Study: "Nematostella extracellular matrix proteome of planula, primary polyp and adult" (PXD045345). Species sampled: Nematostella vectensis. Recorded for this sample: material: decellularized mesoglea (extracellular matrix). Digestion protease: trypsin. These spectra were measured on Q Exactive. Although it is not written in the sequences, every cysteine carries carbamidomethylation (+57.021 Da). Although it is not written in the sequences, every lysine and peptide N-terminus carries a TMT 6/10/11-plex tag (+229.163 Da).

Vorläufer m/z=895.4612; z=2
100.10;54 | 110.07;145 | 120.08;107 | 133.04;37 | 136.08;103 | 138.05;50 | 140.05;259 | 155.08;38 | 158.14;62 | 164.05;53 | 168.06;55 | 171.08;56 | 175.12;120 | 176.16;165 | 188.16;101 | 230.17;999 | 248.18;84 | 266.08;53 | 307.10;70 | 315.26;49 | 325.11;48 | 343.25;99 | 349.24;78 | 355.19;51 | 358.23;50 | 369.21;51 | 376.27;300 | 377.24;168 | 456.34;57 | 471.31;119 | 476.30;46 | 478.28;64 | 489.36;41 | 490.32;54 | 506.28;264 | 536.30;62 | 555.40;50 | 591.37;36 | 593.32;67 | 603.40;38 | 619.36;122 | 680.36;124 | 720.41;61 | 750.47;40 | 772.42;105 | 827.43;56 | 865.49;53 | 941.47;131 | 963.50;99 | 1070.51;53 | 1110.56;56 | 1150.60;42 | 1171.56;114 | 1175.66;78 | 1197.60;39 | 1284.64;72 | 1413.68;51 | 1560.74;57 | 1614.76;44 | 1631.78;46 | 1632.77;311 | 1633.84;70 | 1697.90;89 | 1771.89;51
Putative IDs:
#1 FELTENFSGCK | confident, 99%
Modifications: only the fixed ones | Explained intensity: 50% | Organism: Nematostella vectensis | Order not fixed by the main ion series: none
Peak annotations:
| m/z | ion |
|---|---|
| 376.27 | y1 |
| 536.30 | y2 |
| 593.32 | y3 |
| 680.36 | y4 |
| 827.43 | y5 |
| 941.47 | y6 |
| 1070.51 | y7 |
| 1171.56 | y8 |
| 1284.64 | y9 |
| 1413.68 | y10 |
| 377.24 | b1 |
| 506.28 | b2 |
| 619.36 | b3 |
| 720.41 | b4 |
| 963.50 | b6 |
| 1110.56 | b7 |
| 1197.60 | b8 |
| 349.24 | a1 |
| 478.28 | a2 |
| 591.37 | a3 |
| 120.08 | immonium F |
| 133.04 | immonium C(cam) |
| 230.17 | tag ion |